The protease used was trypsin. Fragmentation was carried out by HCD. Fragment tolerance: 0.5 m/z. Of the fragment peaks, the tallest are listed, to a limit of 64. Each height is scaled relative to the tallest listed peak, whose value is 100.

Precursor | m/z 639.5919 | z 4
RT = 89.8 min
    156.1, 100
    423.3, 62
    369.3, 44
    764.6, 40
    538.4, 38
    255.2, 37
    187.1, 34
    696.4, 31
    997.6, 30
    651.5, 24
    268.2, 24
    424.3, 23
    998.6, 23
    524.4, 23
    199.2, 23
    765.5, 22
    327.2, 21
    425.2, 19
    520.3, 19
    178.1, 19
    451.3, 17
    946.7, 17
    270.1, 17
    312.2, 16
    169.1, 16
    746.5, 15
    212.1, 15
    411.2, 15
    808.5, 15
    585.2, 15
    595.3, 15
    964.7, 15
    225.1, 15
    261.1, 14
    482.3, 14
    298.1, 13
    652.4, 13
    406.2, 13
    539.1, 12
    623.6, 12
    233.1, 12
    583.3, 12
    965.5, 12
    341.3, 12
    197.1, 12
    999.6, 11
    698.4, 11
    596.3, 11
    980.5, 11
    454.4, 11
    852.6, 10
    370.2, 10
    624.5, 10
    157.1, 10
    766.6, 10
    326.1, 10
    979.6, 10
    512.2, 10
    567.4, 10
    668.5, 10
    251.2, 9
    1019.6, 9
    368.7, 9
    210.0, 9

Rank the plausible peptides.
LLSHSLLVTLAC[Carbamidomethyl]HLPNDFTPAVH
Match confidence: firm, 99%

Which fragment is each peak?
y(1) 156.1; a(2) 199.2; y(2) 255.2; y(3) or b(6)^2+ 326.1; y(4) 423.3; y(4) 13C 424.3; b(4) 451.3; y(5) 524.4; b(5) 538.4; b(6) 651.5; b(6) 13C 652.4; b(7) 764.6; b(7) 13C 765.5; b(9)-H2O 946.7; b(9) 964.7; y(9)-H2O 979.6; y(9)-NH3 980.5; y(9) 997.6; y(9) 13C 998.6